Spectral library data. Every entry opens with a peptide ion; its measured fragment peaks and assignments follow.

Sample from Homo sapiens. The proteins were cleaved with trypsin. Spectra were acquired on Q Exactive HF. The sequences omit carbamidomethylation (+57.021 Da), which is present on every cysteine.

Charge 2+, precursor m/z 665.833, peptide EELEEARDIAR
155.08	12	?
175.12	100	y1
231.10	27	a2
241.08	15	b2-18
243.13	14	int(EL)
259.09	42	b2
351.21	30	y6^2+
354.17	14	b3-18
359.24	93	y3
415.73	16	y7^2+
474.27	13	y4
536.79	39	y9^2+
558.30	25	?
558.81	29	?
601.33	30	?
612.65	54	?
612.98	28	?
613.33	13	?
623.28	17	?
656.83	74	p-18^2+
684.38	21	y6-17
708.36	10	?
708.87	15	?
792.40	11	?
792.91	24	?
813.42	27	y7-17
820.92	15	?
821.42	36	?
842.44	14	?
869.44	28	?
869.94	87	?
900.45	12	?
902.48	20	?
942.46	33	y8-17
972.43	69	b8
1055.54	20	y9-17
1085.51	12	b9
1128.56	17	?
1156.55	33	b10
1174.57	17	?
Match confidence: near certain

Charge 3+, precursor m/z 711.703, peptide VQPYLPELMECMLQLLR
158.09	5	y1-17
175.12	54	y1
194.08	18	?
199.11	7	int(PE-28)
211.11	28	b2-17
217.14	8	?
226.12	6	int(QP)
227.10	39	int(PE)
228.13	58	b2
233.13	64	int(PY-28)
242.15	8	int(LQ)
261.09	11	int(ME)
261.12	100	int(PY)
288.20	33	y2
297.16	6	?
340.19	32	int(LPE)
374.21	52	int(PYL)
401.29	33	y3
421.12	6	int(MEC)
462.26	5	?
471.23	7	b4-17
485.24	5	?
512.32	5	y4-17
529.35	51	y4
600.29	30	?
601.33	24	b5
642.43	54	y5
685.39	6	?
713.38	16	int(PYLPEL)
760.30	6	int(PELMEC)
773.47	45	y6
827.43	19	b7
933.50	76	y7
940.50	7	b8
1062.54	57	y8
1193.57	30	y9
1306.66	16	y10
1424.14	5	?
1532.77	60	y12
1534.76	16	?
Match confidence: near certain

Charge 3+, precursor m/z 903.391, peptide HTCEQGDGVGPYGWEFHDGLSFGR
159.09	37	imm. W
175.12	33	y1
226.12	11	?
231.11	24	?
239.11	42	b2
248.14	22	?
276.13	18	?
387.17	11	?
443.26	53	?
444.72	20	y8^2+
456.19	33	?
466.24	28	y4
636.34	100	y6
704.33	19	y12^2+
751.37	69	y7
828.29	19	b7
862.89	20	y15^2+
881.46	31	?
881.94	17	?
885.31	24	b8
888.43	54	y8
894.44	53	?
984.38	43	b9
987.52	11	?
1035.50	59	y9
1036.49	23	?
1041.39	45	b10
1073.07	34	?
1113.55	10	?
1146.57	22	?
1164.54	46	y10
1199.65	26	?
1204.07	27	?
1276.63	23	?
1350.61	19	y11
1358.53	21	b13
1407.65	38	y12
1667.72	11	?
1702.89	10	?
1724.75	21	y15
Match confidence: near certain